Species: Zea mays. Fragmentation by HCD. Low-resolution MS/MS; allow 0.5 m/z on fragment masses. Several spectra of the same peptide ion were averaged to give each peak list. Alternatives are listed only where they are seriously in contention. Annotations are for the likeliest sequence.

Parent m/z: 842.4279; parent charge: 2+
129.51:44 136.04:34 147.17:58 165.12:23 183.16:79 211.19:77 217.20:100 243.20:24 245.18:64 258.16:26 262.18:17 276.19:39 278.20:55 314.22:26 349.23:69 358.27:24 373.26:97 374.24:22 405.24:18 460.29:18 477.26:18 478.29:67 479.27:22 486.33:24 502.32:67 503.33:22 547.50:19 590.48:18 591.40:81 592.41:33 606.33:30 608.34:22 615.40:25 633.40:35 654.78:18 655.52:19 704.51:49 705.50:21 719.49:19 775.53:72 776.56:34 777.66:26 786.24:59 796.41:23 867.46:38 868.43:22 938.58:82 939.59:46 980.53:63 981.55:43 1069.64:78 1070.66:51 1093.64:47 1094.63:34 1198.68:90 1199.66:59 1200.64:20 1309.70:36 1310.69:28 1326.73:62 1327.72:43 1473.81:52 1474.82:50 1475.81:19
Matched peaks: 1198.68: y10; 938.58: y8; 591.40: y5; 183.16: a2; 1069.64: y9; 211.19: b2; 775.53: y7; 349.23: y3; 478.29: y4; 980.53: b8; 1326.73: y11; 786.24: y13++; 1199.66: y10 iso1; 147.17: y1; 278.20: y2; 1473.81: y12; 1070.66: y9 iso1; 1474.82: y12 iso1; 704.51: y6; 1093.64: b9; 939.59: y8 iso1; 1327.72: y11 iso1; 981.55: b8 iso1; 1094.63: b9 iso1; 136.04: Y immonium; 776.56: y7 iso1; 592.41: y5 iso1; 615.40: b5; 358.27: b3; 486.33: b4; 479.27: y4 iso1; 705.50: y6 iso1; 460.29: y4-H2O
Sequences that fit:
* LPFQEMYAILEAMK (0.99)
PTMs: none; Monoisotopic mass: 1682.8412 Da